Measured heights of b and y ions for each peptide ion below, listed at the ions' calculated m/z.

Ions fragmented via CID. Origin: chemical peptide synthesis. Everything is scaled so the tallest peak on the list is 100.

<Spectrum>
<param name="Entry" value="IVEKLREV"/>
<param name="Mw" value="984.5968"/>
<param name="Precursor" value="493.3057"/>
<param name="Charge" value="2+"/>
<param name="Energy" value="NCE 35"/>
<masses>434.766 387.229 739.482 644.409 370.245 470.297 436.764 213.160 403.230 773.452 868.525 247.129 872.520 516.314 342.202 583.381</masses>
<heights>100 44 38 27 24 16 12 9 7 7 5 3 3 2 1 1</heights>
<annotation>"b7(2+)" "y6(2+)" "b6" "y5" "b6(2+)" "b4" "y7(2+)" "b2" "y3" "y6" "b7" "y2" "y7" "y4" "b3" "b5"</annotation>
</Spectrum>

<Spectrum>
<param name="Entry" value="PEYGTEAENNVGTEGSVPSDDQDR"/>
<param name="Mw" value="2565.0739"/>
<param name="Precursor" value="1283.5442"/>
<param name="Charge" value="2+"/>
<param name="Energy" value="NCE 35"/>
<masses>832.343 1362.581 1734.745 1204.512 1075.465 931.412 1689.731 533.231 1889.811 1575.688 418.204 1305.555 1461.645 1491.623 877.357 1018.444 991.400 1170.497 1635.677 1818.774 648.258 677.278 735.290 748.315 1088.965 1105.443 1235.018 1261.533</masses>
<heights>100 40 27 23 19 9 9 8 8 7 6 6 6 6 5 5 4 4 4 4 3 3 3 3 3 3 1 1</heights>
<annotation>"y7" "y13" "b17" "b11" "y10" "y8" "y16" "y4" "y18" "y15" "y3" "y12" "y14" "b14" "b8" "y9" "b9" "y22(2+)" "b16" "y17" "y5" "b6" "y6" "b7" "y21(2+)" "b10" "y23(2+)" "b12"</annotation>
</Spectrum>

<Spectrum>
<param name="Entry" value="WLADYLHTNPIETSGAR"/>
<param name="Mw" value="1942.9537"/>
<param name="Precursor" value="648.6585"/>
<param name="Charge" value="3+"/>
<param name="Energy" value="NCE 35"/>
<masses>822.902 620.300 787.384 879.444 300.171 491.257 415.722 729.870 606.296 830.437 727.359 371.208 390.210 557.769 591.797 662.838 1114.532 303.178 486.235 733.384 1045.527 885.428 899.441 944.480</masses>
<heights>100 34 22 17 13 12 10 10 9 9 6 4 4 4 4 4 4 3 3 3 3 1 1 1</heights>
<annotation>"y15(2+)" "y6" "y14(2+)" "y16(2+)" "b2" "y5" "y8(2+)" "y13(2+)" "b10(2+)" "y8" "b12(2+)" "b3" "y4" "b9(2+)" "y11(2+)" "b11(2+)" "b9" "y3" "b4" "y7" "y10" "b16(2+)" "b7" "y9"</annotation>
</Spectrum>

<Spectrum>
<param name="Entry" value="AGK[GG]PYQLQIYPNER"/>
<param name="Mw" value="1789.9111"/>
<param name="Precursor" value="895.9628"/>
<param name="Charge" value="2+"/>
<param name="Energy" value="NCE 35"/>
<masses>1420.722 678.321 515.257 1276.668 1113.605 371.204 831.934 919.463 791.405 1032.547 872.462 710.865 1000.521 759.378 1160.606 631.320 860.444 1616.807 1323.669 418.204 744.386 304.162 460.235 1373.721</masses>
<heights>100 91 86 66 64 42 31 26 22 21 20 14 14 12 10 7 5 4 3 2 2 1 1 1</heights>
<annotation>"y11" "y5" "y4" "b10" "b9" "b3" "y12(2+)" "y7" "y6" "y8" "b7" "y11(2+)" "b8" "b6" "y9" "b5" "y13(2+)" "b13" "y10" "y3" "b12(2+)" "y2" "y7(2+)" "b11"</annotation>
</Spectrum>

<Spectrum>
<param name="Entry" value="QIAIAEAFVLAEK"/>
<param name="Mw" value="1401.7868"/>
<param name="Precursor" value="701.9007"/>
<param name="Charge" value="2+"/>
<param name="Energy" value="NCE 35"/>
<masses>977.530 906.493 1161.651 777.451 460.277 1090.614 347.193 559.345 313.187 242.150 426.271 706.413 943.525 1056.609 497.308 581.329 626.351 637.871 844.456 1256.688 276.155 545.811</masses>
<heights>100 38 33 27 18 16 13 11 9 7 7 7 7 7 4 4 4 4 4 4 2 2</heights>
<annotation>"y9" "y8" "y11" "y7" "y4" "y10" "y3" "y5" "b3" "b2" "b4" "y6" "b9" "b10" "b5" "y11(2+)" "b6" "y12(2+)" "b8" "b12" "y2" "y10(2+)"</annotation>
</Spectrum>

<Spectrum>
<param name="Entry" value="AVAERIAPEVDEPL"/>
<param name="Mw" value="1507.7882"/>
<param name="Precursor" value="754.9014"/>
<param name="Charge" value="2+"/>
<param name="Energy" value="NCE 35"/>
<masses>1280.648 711.415 1036.579 798.388 229.155 640.378 689.354 1151.605 937.510 869.425 473.224 572.293 576.306 569.809 358.197 719.383 701.335 808.468 518.793 669.849</masses>
<heights>100 40 36 29 26 24 23 17 15 10 6 6 6 4 3 3 2 2 1 1</heights>
<annotation>"b12" "b7" "b10" "y7" "y2" "b6" "b13(2+)" "b11" "b9" "y8" "y4" "y5" "b11(2+)" "y10(2+)" "y3" "y13(2+)" "y6" "b8" "b10(2+)" "y12(2+)"</annotation>
</Spectrum>

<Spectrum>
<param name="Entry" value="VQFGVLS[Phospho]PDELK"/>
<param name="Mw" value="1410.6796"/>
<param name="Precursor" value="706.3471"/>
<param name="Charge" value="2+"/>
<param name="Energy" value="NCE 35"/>
<masses>656.813 1184.560 881.402 768.318 592.784 1037.491 531.293 601.319 644.377 228.134 375.203 432.224 519.249 980.470 1023.455 1152.497 260.197 389.239 504.266 811.375 1265.581</masses>
<heights>100 15 11 10 9 7 6 6 6 5 3 2 2 2 2 2 1 1 1 1 1</heights>
<annotation>"y11(2+)" "y10" "y7" "y6" "y10(2+)" "y9" "b5" "y5" "b6" "b2" "b3" "b4" "y9(2+)" "y8" "b9" "b10" "y2" "y3" "y4" "b7" "b11"</annotation>
</Spectrum>

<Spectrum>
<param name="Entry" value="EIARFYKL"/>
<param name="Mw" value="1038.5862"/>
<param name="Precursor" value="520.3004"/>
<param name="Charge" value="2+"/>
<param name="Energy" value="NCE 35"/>
<masses>780.404 454.753 455.779 797.467 260.197 908.499 617.341 243.134 399.237 423.260 470.272 390.706 570.329 726.430</masses>
<heights>100 87 47 47 27 27 20 13 13 13 13 7 7 7</heights>
<annotation>"b6" "b7(2+)" "y7(2+)" "y6" "y2" "b7" "b5" "b2" "y6(2+)" "y3" "b4" "b6(2+)" "y4" "y5"</annotation>
</Spectrum>

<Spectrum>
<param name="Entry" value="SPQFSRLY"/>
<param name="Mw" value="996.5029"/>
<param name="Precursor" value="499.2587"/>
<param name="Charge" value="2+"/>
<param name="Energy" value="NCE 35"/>
<masses>685.367 455.743 538.298 407.216 813.425 408.722 460.219 816.436 703.352 295.165 185.092 182.081 451.266 352.180 313.151 343.187 547.251</masses>
<heights>100 94 75 56 51 43 41 35 29 27 25 24 19 16 14 6 6</heights>
<annotation>"y5" "y7(2+)" "y4" "y6(2+)" "y6" "b7(2+)" "b4" "b7" "b6" "y2" "b2" "y1" "y3" "b6(2+)" "b3" "y5(2+)" "b5"</annotation>
</Spectrum>